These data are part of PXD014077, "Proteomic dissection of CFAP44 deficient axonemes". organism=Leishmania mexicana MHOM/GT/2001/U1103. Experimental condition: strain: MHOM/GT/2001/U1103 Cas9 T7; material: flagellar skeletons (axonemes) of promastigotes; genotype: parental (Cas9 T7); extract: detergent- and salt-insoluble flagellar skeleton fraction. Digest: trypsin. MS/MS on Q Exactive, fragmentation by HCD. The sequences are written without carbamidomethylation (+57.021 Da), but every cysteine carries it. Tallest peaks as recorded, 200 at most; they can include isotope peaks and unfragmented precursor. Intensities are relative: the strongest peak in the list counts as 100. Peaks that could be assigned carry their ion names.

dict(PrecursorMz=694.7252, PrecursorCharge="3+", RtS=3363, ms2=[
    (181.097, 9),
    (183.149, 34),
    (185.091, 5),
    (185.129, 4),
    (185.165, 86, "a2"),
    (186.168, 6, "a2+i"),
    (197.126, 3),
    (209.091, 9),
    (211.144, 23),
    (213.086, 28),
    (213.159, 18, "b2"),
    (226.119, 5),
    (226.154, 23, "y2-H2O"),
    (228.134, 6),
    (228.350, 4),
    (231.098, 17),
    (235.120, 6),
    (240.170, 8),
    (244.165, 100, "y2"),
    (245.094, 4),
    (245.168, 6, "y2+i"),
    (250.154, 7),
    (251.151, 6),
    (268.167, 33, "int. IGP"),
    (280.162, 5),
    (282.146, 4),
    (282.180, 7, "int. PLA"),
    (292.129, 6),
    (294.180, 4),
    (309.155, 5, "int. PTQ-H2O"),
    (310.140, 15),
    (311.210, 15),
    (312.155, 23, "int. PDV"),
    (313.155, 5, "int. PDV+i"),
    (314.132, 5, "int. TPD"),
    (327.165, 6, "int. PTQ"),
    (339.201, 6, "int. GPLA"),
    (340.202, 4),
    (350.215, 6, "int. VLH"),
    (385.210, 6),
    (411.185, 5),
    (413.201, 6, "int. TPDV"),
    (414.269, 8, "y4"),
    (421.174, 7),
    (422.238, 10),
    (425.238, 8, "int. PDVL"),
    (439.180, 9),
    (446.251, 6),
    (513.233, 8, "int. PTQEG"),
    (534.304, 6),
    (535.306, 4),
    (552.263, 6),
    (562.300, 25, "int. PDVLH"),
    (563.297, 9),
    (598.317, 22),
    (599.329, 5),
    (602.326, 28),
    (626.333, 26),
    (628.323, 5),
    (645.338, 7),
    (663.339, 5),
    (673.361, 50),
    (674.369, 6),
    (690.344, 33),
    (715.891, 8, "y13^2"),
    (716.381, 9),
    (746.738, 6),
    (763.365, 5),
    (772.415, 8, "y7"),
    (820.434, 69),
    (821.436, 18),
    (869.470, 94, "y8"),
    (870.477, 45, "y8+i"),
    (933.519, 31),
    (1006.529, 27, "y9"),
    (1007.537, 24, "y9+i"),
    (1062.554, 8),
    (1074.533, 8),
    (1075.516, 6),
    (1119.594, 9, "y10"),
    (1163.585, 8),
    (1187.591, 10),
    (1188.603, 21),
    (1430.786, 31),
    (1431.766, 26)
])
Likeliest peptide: VIGPLATPDVLHPTQEGLPK (prob. 0.90)
Molecular formula: C95H156N24O28
Monoisotopic mass: 2081.1521 Da
Precursor error: +0.8 ppm
Bonds covered: 8 of 19
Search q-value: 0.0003
From protein: Acetyl-coenzyme A synthetase (LMXM_23_0710, E9AW86)
Residues: 628-647
Taxon: Leishmania mexicana
Neutral mass: 2081.154 Da
Likely co-fragmented peptide: EPTELFAAINER, charge 2, m/z 695.35; its peaks: y5 602.33, y6 673.36, y7 820.43, y8 933.52, y9 1062.55